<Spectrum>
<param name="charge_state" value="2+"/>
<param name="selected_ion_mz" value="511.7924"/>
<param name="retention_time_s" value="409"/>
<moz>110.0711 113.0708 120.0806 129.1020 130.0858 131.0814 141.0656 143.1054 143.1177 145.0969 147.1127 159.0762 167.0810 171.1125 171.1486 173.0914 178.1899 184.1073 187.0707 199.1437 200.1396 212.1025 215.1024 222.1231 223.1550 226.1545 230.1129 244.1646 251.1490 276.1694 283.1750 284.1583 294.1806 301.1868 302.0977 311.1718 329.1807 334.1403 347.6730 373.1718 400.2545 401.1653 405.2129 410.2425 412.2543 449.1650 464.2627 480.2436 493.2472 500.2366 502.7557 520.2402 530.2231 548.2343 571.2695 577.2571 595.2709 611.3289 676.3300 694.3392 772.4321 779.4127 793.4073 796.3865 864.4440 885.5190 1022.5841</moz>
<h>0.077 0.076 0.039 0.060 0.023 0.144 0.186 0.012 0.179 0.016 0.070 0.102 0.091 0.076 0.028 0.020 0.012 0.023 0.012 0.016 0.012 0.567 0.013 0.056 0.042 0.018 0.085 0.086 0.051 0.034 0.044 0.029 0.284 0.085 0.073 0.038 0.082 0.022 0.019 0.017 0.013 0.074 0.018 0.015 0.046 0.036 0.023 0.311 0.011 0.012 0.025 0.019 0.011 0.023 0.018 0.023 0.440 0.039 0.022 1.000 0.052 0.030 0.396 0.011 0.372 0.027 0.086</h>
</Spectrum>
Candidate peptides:
1. HLNVFPAPK [0.90]
Calculated mass: 1021.5709 Da
Matched intensity: 11%
Bond coverage: 6 of 8
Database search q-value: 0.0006
Measured neutral mass: 1021.570 Da
Interpreted peaks: 110.07 [H immonium], 120.08 [F immonium], 129.10 [y1-H2O], 130.09 [y1-NH3], 147.11 [y1], 223.16 [a2], 226.15 [y2-H2O], 244.16 [y2], 251.15 [b2], 412.25 [y4], 464.26 [b4], 611.33 [b5], 772.43 [y7], 779.41 [b7], 885.52 [y8]

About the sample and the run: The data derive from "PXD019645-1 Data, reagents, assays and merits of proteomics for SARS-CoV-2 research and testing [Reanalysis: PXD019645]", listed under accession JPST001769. Cleaved with trypsin. The spectra were recorded on Orbitrap Fusion Lumos.